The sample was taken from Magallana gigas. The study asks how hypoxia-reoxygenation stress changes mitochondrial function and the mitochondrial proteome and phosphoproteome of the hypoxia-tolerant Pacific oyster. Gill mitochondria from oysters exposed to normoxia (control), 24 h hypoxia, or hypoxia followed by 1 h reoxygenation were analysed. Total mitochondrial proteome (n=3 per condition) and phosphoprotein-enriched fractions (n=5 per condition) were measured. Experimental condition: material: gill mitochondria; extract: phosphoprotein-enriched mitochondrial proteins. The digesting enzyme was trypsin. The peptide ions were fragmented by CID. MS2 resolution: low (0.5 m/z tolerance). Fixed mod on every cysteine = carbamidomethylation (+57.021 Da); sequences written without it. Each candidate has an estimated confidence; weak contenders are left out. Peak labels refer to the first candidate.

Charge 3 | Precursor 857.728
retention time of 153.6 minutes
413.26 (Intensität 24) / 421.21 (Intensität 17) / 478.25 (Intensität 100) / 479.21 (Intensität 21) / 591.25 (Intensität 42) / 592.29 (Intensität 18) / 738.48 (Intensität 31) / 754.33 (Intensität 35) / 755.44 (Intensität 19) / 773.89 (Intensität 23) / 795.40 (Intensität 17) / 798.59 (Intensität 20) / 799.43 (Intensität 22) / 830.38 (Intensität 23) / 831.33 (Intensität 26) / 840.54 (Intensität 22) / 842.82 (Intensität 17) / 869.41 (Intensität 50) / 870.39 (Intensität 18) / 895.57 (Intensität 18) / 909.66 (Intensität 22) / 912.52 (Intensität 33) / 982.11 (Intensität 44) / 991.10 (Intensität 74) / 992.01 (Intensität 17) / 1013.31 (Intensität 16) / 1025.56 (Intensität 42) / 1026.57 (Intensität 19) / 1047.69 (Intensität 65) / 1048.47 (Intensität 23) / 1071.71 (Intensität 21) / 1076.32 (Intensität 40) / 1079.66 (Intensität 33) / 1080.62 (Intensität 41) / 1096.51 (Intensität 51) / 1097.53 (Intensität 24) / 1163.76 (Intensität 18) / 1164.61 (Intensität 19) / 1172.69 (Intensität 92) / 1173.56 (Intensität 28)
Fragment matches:
413.26  b4
421.21  y3
478.25  y4
479.21  y4 isotope
591.25  y5
738.48  y12++
754.33  y6
755.44  y6 isotope
773.89  y13++
795.40  b15++
799.43  b8
830.38  y14++
869.41  y7
870.39  y7 isotope
909.66  b17++
912.52  b9
982.11  b18-H2O++
991.10  b18++
1025.56  b10
1026.57  b10 isotope
1047.69  b19++
1076.32  b20++
1096.51  b11 or y9-NH3
1163.76  y21-H2O++
1172.69  y21++
Best hit: NIANPTGMLLASCDMLDYIGCNK (99%)
Share of listed intensity explained: 73%; Backbone bonds with an ion: 12 of 22; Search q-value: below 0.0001; Order not shown by the fragments: N1-I2, A3-N4, P5-M8, S12-M15, C21-K23